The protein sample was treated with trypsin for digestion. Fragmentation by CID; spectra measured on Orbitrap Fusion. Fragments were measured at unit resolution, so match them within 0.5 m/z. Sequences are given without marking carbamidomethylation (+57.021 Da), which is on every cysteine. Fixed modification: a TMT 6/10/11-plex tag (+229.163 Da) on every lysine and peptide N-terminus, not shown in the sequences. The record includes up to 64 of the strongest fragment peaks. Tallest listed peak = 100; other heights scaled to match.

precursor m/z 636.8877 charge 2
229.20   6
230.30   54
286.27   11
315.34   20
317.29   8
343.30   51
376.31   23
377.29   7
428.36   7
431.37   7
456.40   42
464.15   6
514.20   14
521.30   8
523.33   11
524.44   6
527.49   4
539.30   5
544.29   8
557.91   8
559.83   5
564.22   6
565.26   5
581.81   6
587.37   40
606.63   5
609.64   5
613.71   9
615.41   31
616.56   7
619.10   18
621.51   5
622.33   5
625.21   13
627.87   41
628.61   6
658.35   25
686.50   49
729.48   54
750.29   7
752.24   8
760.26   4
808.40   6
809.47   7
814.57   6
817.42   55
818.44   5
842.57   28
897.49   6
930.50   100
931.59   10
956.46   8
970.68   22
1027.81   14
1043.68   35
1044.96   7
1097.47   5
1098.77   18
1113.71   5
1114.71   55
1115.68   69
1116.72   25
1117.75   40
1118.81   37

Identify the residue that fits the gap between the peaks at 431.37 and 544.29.
The residue mass of leucine or isoleucine (L/I) is 113.08, which matches the gap of 112.92.

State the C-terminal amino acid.
Arginine, i.e. R.

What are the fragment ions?
y4+ = 431.37, y5+ +L = 544.29, y6+ +A = 615.41, y7+ +A = 686.50, y8+ +M = 817.42, y9+ +L = 930.50, b1+ +L = 343.30, b2+ +L = 456.40, b3+ +M = 587.37, b4+ +A = 658.35, b5+ +A = 729.48, b6+ +L = 842.57, b7+ +Q = 970.68, b9+ +GA = 1098.77, y2-NH3+ = 229.20, y3-NH3+ = 286.27, a1+ = 315.34, a2+ = 428.36, a6+ = 814.57, prec-H2O++ = 627.87, y6+ 13C = 616.56, y8+ 13C = 818.44, y9+ 13C = 931.59

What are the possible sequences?
LLMAALQGAR
Certainty: almost certain

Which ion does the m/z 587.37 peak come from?
The m/z 587.37 peak is b3+, meaning the first 3 residues (LLM), charge 1+.

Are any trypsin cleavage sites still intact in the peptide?
There are none.

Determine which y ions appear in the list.
y4, y5, y6, y7, y8 and y9.

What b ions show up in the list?
b1, b2, b3, b4, b5, b6, b7 and b9.